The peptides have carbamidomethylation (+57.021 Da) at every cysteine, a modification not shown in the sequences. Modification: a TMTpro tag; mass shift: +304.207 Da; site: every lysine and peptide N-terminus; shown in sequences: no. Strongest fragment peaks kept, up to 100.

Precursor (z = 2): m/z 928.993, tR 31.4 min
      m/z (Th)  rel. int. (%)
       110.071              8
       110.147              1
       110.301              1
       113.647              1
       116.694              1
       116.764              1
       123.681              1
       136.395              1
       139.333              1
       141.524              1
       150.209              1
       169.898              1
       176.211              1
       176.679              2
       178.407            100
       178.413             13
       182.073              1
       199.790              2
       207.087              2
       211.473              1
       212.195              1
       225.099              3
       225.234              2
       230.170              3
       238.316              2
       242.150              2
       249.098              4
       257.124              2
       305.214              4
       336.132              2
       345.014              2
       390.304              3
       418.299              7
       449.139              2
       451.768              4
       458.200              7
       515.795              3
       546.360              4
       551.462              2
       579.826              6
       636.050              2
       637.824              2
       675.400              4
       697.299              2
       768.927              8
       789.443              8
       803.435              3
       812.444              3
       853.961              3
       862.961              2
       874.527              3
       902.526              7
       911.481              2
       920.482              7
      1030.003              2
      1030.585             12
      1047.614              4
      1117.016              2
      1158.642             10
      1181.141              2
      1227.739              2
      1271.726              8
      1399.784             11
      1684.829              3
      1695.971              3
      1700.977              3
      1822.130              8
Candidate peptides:
- LQENLQQLQHSTN, probability 99%
Elemental formula: C72[13C]7H130N22[15N]2O27; Explained intensity: 36%; Bond coverage: 12 of 12; Observed mass: 1855.971 Da; Order not shown by the fragments: none
Fragment annotation: 458.200 = y4 | 418.299 = b1 | 546.360 = b2 | 675.400 = b3 | 789.443 = b4 | 902.526 = b5 | 1030.585 = b6 | 1158.642 = b7 | 1271.726 = b8 | 1399.784 = b9 | 768.927 = b10²⁺ | 812.444 = b11²⁺ | 862.961 = b12²⁺ | 803.435 = b11-H2O²⁺ | 853.961 = b12-H2O²⁺ | 390.304 = a1 | 874.527 = a5 | 920.482 = parent-NH3²⁺ | 110.071 = immonium H | 305.214 = tag ion

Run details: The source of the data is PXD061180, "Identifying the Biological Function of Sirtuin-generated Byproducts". The analysed material came from Homo sapiens. Conditions of this sample: strain: HCT116; material: cell lysate; extract: soluble fraction after 48-58 °C heat gradient; multiplexed treatments: water control, O-acetyl-ADP-ribose, ADP-ribose, nicotinamide, NAD, AMP (1 mM each). Protease for the digest: trypsin. MS/MS on Orbitrap Fusion Lumos, fragmentation by HCD.